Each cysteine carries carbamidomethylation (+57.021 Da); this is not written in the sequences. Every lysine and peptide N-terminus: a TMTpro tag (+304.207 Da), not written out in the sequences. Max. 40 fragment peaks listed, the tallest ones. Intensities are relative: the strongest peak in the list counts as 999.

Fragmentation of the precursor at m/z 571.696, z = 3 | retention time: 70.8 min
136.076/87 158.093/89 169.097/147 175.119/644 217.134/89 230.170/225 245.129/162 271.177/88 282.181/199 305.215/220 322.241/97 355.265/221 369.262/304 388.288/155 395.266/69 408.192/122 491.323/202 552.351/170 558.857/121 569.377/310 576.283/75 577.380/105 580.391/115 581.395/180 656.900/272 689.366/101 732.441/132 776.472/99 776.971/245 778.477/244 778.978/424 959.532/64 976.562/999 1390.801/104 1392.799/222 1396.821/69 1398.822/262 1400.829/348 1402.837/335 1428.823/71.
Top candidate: KPFYPALIR
Estimated probability: 0.99
Alternative assignments: nothing close
Explained intensity: 56%
Protein's organism: Homo sapiens
Stretches of unproven order: P2-F3, P5-A6
Peak assignments:
136.076 imm(Y)
158.093 y1-NH3
169.097 int PA
175.119 y1
217.134 int PF-CO
245.129 int PF
271.177 y2-NH3
282.181 int PAL
305.215 tag ion
369.262 b1++
395.266 int PALI
408.192 int PFY
491.323 b3++
552.351 y5-NH3
569.377 y5
576.283 int PFYPA
656.900 b6++
689.366 int PFYPAL
732.441 y6
959.532 y8-NH3
976.562 y8

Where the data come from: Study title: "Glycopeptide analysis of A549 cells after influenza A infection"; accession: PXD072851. Sample conditions: organism: Homo sapiens; influenza A virus; strain: A549; material: cells; fraction: F13. Enzyme: trypsin. Tandem mass spectra were obtained by HCD.